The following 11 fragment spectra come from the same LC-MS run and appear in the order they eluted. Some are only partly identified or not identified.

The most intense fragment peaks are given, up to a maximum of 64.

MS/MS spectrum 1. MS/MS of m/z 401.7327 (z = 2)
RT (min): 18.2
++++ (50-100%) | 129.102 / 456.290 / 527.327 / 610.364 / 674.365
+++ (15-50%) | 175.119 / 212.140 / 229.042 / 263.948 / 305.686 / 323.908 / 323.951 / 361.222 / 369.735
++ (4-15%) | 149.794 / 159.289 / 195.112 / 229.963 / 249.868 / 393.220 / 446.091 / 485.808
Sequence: KM[+15.9949]APALR (95%)
Peak assignments: {"y5": 527.327, "y6-CH4SO": 610.364, "y6": 674.365, "y4": 456.290, "precursor-CH4SO 2+": 369.735, "y1": 175.119, "b2-CH4SO": 212.140, "precursor-NH3 2+": 393.220}

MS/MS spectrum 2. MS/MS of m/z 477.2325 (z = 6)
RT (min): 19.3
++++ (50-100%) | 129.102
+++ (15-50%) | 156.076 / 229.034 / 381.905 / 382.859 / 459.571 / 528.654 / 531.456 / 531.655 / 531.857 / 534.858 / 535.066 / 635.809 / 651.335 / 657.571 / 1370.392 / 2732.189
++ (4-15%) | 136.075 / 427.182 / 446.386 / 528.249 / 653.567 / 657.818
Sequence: no reliable match

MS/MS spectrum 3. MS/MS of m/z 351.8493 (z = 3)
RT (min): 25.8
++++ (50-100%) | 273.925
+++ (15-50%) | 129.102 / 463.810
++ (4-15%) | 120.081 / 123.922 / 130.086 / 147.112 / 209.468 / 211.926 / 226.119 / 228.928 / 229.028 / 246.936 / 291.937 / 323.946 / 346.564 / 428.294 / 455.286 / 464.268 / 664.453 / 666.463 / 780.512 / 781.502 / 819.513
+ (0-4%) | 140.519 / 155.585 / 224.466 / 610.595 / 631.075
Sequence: not identified

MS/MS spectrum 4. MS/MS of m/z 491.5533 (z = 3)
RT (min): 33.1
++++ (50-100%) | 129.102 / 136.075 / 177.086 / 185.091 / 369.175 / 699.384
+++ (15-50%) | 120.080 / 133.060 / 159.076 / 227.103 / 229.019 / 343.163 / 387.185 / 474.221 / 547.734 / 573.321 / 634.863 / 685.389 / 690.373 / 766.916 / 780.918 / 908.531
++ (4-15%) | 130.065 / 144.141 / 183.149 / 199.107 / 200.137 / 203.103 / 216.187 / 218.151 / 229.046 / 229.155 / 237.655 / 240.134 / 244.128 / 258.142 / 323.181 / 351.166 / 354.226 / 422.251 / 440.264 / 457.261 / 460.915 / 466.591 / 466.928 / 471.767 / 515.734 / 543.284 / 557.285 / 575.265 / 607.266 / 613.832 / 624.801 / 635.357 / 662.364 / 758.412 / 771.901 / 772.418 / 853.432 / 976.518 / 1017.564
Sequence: KEEEM[+15.9949]RQM[+15.9949]FVN (75%)
Peak assignments: {"b3-H2O": 369.175, "b3-H2O 2+": 185.091, "b3": 387.185, "y1": 133.060, "F immonium": 120.080, "b8 2+": 547.734, "b7 2+": 474.221, "b2-H2O": 240.134, "b2": 258.142}

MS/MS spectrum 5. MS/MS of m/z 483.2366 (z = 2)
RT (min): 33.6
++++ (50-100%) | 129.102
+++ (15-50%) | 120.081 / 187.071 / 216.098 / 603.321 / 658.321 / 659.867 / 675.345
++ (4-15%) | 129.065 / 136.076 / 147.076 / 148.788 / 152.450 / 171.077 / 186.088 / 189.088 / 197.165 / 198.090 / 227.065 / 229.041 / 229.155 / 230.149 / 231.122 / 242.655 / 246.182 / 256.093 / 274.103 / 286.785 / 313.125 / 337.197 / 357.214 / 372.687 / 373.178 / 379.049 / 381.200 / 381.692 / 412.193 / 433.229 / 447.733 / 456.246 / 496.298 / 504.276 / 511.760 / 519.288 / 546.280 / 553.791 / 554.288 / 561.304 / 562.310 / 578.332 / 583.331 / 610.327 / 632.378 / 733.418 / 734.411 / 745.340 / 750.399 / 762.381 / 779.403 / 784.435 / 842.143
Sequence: KLDFGNSQG (90%)
Peak assignments: {"y2-NH3": 187.071, "F immonium": 120.081, "b6": 675.345, "b6-NH3": 658.321, "b7": 762.381, "b3": 357.214, "b7-H2O 2+": 372.687, "y3-NH3": 274.103, "b7 2+": 381.692, "b5": 561.304, "b4": 504.276, "y2-H2O": 186.088, "b7-NH3 2+": 373.178}

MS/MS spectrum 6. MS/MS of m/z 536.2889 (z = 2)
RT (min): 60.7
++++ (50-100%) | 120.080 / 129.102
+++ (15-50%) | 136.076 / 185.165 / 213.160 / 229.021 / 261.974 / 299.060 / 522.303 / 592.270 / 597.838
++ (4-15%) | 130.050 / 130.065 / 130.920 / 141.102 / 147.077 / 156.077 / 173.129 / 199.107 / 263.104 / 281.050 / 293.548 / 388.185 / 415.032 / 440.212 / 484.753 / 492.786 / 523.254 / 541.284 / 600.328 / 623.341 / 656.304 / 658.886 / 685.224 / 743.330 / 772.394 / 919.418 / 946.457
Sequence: unidentified

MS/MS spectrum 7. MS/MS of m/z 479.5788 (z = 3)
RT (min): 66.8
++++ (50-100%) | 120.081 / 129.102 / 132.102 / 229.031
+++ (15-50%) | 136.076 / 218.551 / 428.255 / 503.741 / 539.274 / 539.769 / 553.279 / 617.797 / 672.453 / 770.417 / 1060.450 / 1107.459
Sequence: KGELC[+57.0215]RDFVEAL (90%)
Peak assignments: {"F immonium": 120.081, "y1": 132.102, "b8 2+": 503.741, "b9 2+": 553.279, "b10 2+": 617.797, "b4": 428.255}

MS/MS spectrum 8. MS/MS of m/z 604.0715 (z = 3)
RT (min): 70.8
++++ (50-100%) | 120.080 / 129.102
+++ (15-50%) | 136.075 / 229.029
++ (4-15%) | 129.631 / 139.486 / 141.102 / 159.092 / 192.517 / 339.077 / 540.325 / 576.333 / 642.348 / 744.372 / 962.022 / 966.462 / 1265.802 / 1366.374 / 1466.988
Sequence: not identified

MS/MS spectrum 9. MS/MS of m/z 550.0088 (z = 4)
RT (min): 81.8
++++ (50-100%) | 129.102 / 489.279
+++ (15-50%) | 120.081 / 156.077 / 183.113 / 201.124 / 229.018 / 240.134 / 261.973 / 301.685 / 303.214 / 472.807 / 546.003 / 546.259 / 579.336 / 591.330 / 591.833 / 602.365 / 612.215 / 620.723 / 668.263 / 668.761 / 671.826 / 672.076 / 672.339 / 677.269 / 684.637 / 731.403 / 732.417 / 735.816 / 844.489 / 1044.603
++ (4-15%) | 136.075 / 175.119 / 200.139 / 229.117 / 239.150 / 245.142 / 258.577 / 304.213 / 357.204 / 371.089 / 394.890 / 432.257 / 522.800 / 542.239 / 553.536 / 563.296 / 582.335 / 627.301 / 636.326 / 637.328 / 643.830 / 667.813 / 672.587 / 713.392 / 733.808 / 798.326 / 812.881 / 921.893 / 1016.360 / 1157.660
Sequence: unknown

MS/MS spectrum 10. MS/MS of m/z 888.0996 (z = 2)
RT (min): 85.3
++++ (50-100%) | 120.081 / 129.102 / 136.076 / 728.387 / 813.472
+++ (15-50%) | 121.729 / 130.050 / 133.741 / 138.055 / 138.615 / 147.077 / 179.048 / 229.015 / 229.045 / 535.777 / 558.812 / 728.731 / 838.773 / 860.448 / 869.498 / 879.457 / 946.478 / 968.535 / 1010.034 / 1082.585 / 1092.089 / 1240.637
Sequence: unidentified

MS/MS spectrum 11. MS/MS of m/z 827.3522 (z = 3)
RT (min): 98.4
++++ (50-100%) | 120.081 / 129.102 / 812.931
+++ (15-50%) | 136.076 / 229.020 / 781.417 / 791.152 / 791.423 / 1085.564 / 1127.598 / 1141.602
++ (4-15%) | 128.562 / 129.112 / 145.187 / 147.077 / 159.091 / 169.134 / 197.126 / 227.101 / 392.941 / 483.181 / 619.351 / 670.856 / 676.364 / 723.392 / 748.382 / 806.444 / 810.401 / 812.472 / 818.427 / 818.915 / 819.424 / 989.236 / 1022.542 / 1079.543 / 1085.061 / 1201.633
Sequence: unknown

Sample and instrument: Sampled organism(s): Homo sapiens. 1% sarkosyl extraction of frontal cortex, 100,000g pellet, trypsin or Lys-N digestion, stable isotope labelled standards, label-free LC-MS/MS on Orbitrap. The sample: material: frontal cortex; clinical group: Alzheimer's disease. Cleaved with Lys-N. How were the spectra acquired? On Orbitrap Eclipse, using HCD.